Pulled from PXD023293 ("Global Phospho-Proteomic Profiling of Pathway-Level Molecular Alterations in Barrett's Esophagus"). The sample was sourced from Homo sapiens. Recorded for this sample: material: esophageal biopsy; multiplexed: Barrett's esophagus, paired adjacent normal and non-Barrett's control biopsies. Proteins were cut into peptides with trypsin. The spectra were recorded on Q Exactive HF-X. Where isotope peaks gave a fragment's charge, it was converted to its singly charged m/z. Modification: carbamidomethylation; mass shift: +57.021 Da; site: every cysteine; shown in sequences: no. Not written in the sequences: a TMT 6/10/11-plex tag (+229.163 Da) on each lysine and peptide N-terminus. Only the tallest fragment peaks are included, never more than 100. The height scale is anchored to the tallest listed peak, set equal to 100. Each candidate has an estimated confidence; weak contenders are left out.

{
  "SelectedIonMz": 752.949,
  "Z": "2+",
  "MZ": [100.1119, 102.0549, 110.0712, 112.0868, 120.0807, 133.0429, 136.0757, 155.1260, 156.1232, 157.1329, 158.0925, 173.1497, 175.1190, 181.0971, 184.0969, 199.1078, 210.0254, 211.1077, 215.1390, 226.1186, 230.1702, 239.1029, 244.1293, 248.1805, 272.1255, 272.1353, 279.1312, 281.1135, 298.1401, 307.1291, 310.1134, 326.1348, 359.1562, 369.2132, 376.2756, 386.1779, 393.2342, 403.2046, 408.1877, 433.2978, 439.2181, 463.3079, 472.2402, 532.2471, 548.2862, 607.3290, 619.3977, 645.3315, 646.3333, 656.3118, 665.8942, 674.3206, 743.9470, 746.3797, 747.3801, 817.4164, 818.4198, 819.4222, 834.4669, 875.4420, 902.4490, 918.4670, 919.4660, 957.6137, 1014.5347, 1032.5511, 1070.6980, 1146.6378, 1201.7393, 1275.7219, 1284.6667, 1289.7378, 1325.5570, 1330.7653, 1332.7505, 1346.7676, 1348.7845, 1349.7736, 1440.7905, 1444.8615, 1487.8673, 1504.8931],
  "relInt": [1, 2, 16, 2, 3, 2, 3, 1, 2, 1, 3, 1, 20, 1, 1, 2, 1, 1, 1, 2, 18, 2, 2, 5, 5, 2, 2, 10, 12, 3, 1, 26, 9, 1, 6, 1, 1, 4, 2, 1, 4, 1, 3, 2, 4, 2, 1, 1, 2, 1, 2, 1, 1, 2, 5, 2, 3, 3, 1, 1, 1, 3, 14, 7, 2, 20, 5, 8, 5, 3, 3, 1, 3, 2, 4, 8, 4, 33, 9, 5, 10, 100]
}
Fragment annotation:
- 175.1190: y1
- 548.2862: y4
- 957.6137: b5
- 1070.6980: b6
- 1201.7393: b7
- 665.8942: b8^2
- 158.0925: y1-NH3
- 743.9470: parent-H2O^2
- 1504.8931: parent
- 102.0549: E immonium
- 112.0868: R-NH3 immonium
- 230.1702: whole tag
Match: GLKAELMER
Match confidence: probable
Modifications: only the fixed ones
Formula: C60[13C]8H119N15[15N]2O18S
Calculated mass: 1503.8849 Da
Share of listed intensity explained: 35%
Cleavages seen: 4 of 8
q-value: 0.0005
Taxon: Homo sapiens
Order not shown by the fragments: G1-E5